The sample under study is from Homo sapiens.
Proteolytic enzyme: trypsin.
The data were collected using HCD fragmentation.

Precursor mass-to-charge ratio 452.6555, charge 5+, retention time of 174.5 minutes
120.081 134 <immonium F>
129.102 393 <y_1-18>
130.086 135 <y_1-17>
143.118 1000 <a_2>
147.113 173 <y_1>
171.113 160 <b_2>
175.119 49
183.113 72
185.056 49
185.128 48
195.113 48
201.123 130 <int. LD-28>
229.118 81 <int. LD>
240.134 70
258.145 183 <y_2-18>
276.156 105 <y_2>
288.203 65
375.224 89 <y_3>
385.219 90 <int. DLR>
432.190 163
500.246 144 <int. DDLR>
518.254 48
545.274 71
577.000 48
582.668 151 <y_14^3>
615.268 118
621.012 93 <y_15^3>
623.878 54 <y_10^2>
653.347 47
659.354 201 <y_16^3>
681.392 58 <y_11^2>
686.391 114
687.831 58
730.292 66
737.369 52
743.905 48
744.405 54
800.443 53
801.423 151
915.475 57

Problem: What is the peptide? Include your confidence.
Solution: GLLDDLRN(deam)DLDRLFVKVEK (0.95)

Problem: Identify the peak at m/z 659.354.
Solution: Identity of m/z 659.354: y_16^3 - the last 16 residues (DDLRNDLDRLFVKVEK), charge 3+.

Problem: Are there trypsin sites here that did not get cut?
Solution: 3 in total, after R7, R12 and K16.

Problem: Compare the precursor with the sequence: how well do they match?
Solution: theoretical_mz=452.6527; error=+6.2 ppm.

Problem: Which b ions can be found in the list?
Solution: b2.